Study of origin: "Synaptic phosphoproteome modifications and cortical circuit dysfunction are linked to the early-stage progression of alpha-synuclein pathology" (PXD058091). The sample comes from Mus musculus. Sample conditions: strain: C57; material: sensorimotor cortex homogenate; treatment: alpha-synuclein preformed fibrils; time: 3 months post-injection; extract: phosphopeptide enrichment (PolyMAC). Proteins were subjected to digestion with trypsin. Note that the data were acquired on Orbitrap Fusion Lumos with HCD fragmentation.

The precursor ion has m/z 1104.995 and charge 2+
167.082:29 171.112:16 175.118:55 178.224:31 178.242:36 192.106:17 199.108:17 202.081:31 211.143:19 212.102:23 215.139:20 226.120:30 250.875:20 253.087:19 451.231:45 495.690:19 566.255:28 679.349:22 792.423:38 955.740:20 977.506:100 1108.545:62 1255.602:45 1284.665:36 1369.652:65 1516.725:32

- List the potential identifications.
  SNIS[Phospho]PNFNFMGQLLDFER, secure, 98%

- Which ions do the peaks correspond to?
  [(175.118, "y1"), (202.081, "b2"), (212.102, "int PN"), (451.231, "y3"), (566.255, "y4"), (679.349, "y5"), (792.423, "y6"), (977.506, "y8"), (1108.545, "y9"), (1255.602, "y10"), (1369.652, "y11"), (1516.725, "y12")]

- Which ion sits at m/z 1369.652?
  The signal at m/z 1369.652 is annotated y11: the last 11 residues (NFMGQLLDFER), charge 1+.

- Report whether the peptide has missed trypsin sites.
  The peptide contains none.